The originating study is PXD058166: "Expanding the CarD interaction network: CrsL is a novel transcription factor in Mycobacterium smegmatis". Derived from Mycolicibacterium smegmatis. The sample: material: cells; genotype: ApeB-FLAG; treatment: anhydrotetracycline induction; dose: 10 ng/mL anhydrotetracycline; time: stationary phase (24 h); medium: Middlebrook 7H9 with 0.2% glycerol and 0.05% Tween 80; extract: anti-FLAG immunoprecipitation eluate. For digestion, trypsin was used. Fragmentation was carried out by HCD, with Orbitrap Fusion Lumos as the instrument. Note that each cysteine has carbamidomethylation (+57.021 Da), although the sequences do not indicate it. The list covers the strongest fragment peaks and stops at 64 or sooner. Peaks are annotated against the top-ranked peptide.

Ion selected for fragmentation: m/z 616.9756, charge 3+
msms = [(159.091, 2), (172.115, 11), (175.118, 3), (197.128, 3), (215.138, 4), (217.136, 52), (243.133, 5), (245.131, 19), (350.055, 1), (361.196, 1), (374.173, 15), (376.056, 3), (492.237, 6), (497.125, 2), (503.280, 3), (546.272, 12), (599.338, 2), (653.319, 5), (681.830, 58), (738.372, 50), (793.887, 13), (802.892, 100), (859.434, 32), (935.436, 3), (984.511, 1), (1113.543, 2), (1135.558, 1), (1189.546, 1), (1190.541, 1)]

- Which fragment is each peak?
  802.892 (y_14(2+)), 681.830 (y_12(2+)), 217.136 (a_2), 738.372 (y_13(2+)), 859.434 (y_15(2+)), 245.131 (b_2), 374.173 (b_3), 793.887 (y_14-H2O(2+)), 546.272 (y_9(2+)), 492.237 (y_3), 653.319 (y_11(2+)), 243.133 (internal LE), 215.138 (internal LE-CO), 935.436 (y_8), 175.118 (y_1), 159.091 (Imm-W), 361.196 (y_2), 1190.541 (y_10-NH3+i), 1189.546 (y_10-NH3)

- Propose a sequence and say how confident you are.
  MLEIGVDRGGSLEMWR
Conf.: firm
Next best: -

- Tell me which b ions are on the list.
  b2 and b3.

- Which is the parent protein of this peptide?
  Rmt2 (rmt2, Q2YHI2), residues 115 to 130 (not unique: other genes encoding it, 1).